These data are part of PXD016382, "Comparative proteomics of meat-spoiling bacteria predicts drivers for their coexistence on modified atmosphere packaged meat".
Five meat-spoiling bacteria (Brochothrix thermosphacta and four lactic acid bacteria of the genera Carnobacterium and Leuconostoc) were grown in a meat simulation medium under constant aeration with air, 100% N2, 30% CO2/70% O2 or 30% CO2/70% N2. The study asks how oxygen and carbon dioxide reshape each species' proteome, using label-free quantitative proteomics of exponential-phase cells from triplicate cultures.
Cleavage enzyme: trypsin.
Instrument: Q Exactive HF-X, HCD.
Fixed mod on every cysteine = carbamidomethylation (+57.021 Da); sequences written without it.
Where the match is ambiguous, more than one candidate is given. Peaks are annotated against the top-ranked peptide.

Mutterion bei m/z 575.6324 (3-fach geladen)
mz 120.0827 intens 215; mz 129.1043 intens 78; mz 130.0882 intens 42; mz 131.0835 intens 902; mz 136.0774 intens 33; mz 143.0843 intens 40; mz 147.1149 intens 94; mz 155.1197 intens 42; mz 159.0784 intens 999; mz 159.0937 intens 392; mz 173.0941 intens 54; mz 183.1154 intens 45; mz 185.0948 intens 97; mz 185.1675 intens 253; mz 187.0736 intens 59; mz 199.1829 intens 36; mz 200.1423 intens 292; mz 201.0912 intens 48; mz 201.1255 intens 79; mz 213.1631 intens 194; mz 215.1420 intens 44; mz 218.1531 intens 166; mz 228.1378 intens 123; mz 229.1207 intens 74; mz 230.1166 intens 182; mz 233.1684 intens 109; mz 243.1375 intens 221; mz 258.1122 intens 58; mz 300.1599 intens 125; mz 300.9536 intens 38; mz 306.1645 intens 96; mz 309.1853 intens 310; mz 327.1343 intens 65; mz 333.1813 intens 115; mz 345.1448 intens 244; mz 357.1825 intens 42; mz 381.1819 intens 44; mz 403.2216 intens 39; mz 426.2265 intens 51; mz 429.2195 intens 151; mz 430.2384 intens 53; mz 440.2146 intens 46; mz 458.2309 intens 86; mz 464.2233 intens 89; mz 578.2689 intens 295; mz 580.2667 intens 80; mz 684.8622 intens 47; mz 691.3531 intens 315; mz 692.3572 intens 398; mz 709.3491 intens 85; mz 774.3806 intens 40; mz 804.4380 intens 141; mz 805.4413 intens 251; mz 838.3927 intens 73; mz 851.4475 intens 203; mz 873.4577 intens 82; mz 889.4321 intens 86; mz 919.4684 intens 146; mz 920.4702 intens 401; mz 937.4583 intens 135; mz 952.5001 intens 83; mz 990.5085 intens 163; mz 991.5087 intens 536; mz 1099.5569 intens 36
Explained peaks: 200.1423 (a2); 120.0827 (F immonium); 851.4475 (y7); 228.1378 (b2); 952.5001 (y8); 426.2265 (y7(2+)); 684.8622 (y12(2+)); 357.1825 (b3); 1099.5569 (y9)
Possible sequences:
  NIEPTAFTPEEALHR (0.90)
PTMs: none | Chemical formula: C76H117N21O25 | Calculated mass: 1723.8529 Da | Mass error: +13.0 ppm | Intensity explained: 11% | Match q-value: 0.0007 | Measured neutral mass: 1723.875 Da | Stretches of unproven order: N1-I2, P4-A6, P9-R15
Apparently also in the isolation window: SAADLLNMDAK/2 at m/z 574.79, with 147.1149 (y1); 159.0784 (b2); 218.1531 (y2); 230.1166 (b3); 333.1813 (y3); 345.1448 (b4); 458.2309 (b5); 464.2233 (y4); 578.2689 (y5); 691.3531 (y6); 804.4380 (y7); 919.4684 (y8); 990.5085 (y9)